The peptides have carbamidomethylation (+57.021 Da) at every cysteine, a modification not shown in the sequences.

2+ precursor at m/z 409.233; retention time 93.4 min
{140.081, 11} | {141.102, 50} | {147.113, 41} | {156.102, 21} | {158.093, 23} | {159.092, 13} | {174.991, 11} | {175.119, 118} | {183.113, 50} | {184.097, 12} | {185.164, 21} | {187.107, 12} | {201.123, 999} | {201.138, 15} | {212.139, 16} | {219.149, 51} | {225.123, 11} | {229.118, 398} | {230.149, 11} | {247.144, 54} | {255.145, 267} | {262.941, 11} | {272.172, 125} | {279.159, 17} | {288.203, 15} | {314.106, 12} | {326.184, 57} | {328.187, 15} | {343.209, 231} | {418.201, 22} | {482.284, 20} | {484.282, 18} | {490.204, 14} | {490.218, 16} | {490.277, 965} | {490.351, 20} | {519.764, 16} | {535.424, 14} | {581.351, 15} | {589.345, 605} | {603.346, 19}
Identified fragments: 175.119 y(1) +R, 272.172 y(2) +P, 343.209 y(3) +A, 490.277 y(4) +F, 589.345 y(5) +V, 229.118 b(2) +DL, 328.187 b(3) +V, 158.093 y(1)-NH3, 255.145 y(2)-NH3, 326.184 y(3)-NH3, 201.123 a(2), 219.149 int(VF-CO), 247.144 int(VF)
Top hit: DLVFAPR
Match confidence: 0.99
Modified residues: none | Calculated monoisotopic mass: 816.4494 Da | Source protein: Porin domain-containing protein (B9G79_03575, A0A1Z3N5L8) | Protein's organism: Bdellovibrio bacteriovorus | Precursor neutral mass: 816.451 Da | Specificity: one end was not made by the enzyme | Order taken from the database: D1-L2

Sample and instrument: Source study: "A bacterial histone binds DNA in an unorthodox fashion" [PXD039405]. Conditions of this sample: organism: Bdellovibrio bacteriovorus; material: cells; extract: whole cell extract; method: Q Exactive, HCD, 120 min gradient. Enzyme: trypsin. Precursors were fragmented using HCD.